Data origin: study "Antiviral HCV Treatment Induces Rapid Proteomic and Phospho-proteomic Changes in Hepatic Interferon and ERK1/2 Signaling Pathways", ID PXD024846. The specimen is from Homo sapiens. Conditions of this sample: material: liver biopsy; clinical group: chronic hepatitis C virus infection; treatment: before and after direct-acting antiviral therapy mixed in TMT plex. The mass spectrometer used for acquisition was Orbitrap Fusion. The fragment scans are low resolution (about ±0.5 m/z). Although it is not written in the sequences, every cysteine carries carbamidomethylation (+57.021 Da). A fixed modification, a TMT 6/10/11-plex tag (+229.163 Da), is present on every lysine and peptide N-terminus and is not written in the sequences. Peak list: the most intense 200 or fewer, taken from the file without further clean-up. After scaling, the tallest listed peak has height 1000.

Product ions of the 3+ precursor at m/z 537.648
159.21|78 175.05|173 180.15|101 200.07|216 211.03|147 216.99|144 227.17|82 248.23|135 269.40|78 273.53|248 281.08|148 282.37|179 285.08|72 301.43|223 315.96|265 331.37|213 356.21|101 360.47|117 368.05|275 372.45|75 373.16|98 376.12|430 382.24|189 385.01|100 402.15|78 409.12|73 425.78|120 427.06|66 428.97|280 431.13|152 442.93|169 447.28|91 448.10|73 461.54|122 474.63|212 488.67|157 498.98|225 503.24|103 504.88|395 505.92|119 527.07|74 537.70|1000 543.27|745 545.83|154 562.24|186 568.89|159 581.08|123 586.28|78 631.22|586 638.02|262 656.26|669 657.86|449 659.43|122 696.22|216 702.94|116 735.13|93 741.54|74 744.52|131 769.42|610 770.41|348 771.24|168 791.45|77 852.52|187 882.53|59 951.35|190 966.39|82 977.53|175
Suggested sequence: EALLLLS(ph)WK (99%)
Molecular formula: C68[13C]8H126N13[15N]2O20P; Calculated mass: 1609.9250 Da; Cleavages seen: 6 of 8; From protein: Dipeptidyl peptidase 9 (DPP9, Q86TI2); Species: Homo sapiens; Neutral mass: 1609.922 Da; Order not fixed by the main ion series: E1-L3
Peak assignments:
y(1) +K	376.12
y(2) +W	562.24
b(3) +EAL	543.27
b(4) +L	656.26
b(5) +L	769.42
b(6) +L	882.53
y(3)-H3PO4	631.22
a(2)	402.15
p-H3PO4+++	504.88
b(5) 13C	770.41